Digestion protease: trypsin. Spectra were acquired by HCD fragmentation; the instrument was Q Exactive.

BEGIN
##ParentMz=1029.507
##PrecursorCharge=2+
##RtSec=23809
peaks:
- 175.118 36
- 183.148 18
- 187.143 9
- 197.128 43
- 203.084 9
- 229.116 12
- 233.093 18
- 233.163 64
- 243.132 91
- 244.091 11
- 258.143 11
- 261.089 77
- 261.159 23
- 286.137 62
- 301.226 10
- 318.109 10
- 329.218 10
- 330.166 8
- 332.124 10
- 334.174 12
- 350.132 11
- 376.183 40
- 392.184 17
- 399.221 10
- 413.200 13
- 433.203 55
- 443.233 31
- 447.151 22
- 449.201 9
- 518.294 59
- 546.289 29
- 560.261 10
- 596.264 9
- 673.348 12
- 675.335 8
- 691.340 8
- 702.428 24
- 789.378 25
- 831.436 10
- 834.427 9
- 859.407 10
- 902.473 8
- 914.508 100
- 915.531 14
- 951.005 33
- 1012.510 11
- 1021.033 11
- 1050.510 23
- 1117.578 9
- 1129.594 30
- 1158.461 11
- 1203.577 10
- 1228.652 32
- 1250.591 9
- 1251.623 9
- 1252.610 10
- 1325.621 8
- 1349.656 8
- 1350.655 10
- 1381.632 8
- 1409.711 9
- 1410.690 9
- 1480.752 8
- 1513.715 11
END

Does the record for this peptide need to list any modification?
No reportable modification.

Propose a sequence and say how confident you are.
FLDGIYVSNKETIDAMEI
Assignment confidence: 99%

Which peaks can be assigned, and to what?
y3 +MEI = 392.184, y6 +IDA = 691.340, y11 = 1250.591, y12 +V = 1349.656, y12^2+ = 675.335, b2 +FL = 261.159, b3 +D = 376.183, b4 +G = 433.203, b5 +I = 546.289, b13 = 1480.752, y2-H2O = 243.132, b12-NH3 = 1350.655, a2 = 233.163, a5 = 518.294, int. LDG = 286.137, int. DAM = 318.109, int. TID = 330.166, int. AME = 332.124, int. GIY = 334.174, int. LDGI = 399.221, int. DAME = 447.151, int. DGIY = 449.201

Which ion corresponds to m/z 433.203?
Peak m/z 433.203 -> b4: the first 4 residues (FLDG), charge 1+.

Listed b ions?
b2, b3, b4, b5 and b13.

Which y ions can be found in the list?
y3, y6, y11 and y12.

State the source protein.
Large ribosomal subunit protein uL6 (TRIADDRAFT_63412, B3S9U4, Trichoplax adhaerens), residues 172 to 189.